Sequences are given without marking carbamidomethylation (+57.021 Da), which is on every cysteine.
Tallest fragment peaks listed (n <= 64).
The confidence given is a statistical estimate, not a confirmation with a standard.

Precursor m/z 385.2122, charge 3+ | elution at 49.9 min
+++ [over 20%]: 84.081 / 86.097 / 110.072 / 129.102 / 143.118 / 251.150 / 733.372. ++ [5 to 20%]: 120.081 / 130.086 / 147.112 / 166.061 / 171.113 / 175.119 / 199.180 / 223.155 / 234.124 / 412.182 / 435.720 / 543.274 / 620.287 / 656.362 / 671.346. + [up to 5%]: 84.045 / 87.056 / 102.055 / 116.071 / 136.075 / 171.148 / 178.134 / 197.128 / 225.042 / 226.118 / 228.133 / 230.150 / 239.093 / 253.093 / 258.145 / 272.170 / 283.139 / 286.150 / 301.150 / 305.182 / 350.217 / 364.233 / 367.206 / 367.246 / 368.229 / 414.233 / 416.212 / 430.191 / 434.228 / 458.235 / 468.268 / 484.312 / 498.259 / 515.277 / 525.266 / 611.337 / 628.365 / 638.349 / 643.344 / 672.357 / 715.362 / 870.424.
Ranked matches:
1) AVLHIGEEGTK | confident, 99%
PTMs: none
Theoretical neutral mass: 1152.6139 Da
Precursor mass error: +0.8 ppm
Backbone bonds with an ion: 7 of 10
Precursor neutral mass: 1152.615 Da
Marked peaks:
84.05  imm E-H2O
84.08  imm K-NH3
86.10  imm L/I
102.06  imm E
110.07  imm H
116.07  y2-NH3²⁺
129.10  y1-H2O
130.09  y1-NH3
143.12  a2
147.11  y1
171.11  b2
223.16  LH-CO internal
230.15  y2-H2O
251.15  LH internal
305.18  y3
350.22  VLH internal
364.23  LHI internal
416.21  y4-H2O
434.23  y4
435.72  y8²⁺
620.29  y6
715.36  y7-H2O
733.37  y7
870.42  y8

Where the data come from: The proteins were cleaved with trypsin. Analysis was carried out on Q Exactive Plus.